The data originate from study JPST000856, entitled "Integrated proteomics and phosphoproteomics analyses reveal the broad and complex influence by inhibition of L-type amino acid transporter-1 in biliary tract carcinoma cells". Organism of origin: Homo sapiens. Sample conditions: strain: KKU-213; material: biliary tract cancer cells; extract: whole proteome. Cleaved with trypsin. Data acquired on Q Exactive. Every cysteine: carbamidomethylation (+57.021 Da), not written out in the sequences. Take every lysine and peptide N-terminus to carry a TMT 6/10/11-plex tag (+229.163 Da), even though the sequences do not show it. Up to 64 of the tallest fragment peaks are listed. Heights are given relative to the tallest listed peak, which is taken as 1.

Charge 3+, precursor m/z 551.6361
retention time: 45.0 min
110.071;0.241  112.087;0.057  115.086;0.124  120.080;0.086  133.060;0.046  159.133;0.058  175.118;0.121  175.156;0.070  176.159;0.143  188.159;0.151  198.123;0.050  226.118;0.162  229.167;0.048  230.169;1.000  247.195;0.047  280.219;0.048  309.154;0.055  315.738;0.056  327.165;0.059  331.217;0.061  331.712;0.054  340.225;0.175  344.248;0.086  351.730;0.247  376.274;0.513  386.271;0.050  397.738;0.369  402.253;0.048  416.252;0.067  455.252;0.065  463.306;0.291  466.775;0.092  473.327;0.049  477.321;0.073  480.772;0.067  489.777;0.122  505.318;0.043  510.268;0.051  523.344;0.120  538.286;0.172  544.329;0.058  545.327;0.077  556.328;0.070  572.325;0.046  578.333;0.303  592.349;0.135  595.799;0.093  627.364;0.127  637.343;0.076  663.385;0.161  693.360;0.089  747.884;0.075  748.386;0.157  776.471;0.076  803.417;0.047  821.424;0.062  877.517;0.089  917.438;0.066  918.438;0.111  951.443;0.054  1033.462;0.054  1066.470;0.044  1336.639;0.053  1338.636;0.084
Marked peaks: 376.274 y1; 463.306 y2; 578.333 y3; 693.360 y4; 951.443 y6; 1066.470 y7; 351.730 b2++; 416.252 b3++; 480.772 b4++; 538.286 b5++; 595.799 b6++; 230.169 tag ion
Shortlist:
  KDEEN[Deamidated]DSK [99%]
Monoisotopic mass: 1651.8873 Da; Mass error: -0.5 ppm; Intensity explained: 38%; Bond coverage: 7 of 7; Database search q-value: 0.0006; Protein: Cytoplasmic dynein 1 intermediate chain 2 (DYNC1I2, Q13409); Stretches of unproven order: none